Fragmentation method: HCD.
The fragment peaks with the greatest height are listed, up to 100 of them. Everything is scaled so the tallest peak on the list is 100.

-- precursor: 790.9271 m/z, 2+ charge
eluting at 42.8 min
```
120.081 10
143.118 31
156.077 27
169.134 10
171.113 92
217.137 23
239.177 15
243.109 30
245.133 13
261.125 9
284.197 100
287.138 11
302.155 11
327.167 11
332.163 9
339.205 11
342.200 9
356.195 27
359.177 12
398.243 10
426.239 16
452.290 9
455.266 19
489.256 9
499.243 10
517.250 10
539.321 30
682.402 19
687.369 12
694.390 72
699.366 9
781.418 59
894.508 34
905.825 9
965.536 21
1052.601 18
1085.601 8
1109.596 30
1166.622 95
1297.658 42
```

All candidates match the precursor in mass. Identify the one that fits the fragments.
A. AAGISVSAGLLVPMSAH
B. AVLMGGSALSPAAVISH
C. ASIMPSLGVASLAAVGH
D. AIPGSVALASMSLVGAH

(B)
Looking at matched b and y ions, we get 1 for A, 13 for B, 1 for C and 3 for D.

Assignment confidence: 99%
Assignments:
| m/z | ion |
|---|---|
| 143.118 | a2 |
| 156.077 | y1 |
| 171.113 | b2 |
| 217.137 | internal LM-CO |
| 243.109 | y2 |
| 245.133 | internal LM |
| 284.197 | b3 |
| 302.155 | internal LMG |
| 327.167 | internal SPAA |
| 339.205 | internal PAAV |
| 356.195 | y3 |
| 359.177 | internal LMGG |
| 452.290 | internal PAAVI |
| 455.266 | y4 |
| 539.321 | internal PAAVIS |
| 694.390 | y7 |
| 781.418 | y8 |
| 894.508 | y9 |
| 965.536 | y10 |
| 1109.596 | y12 |
| 1166.622 | y13 |
| 1297.658 | y14 |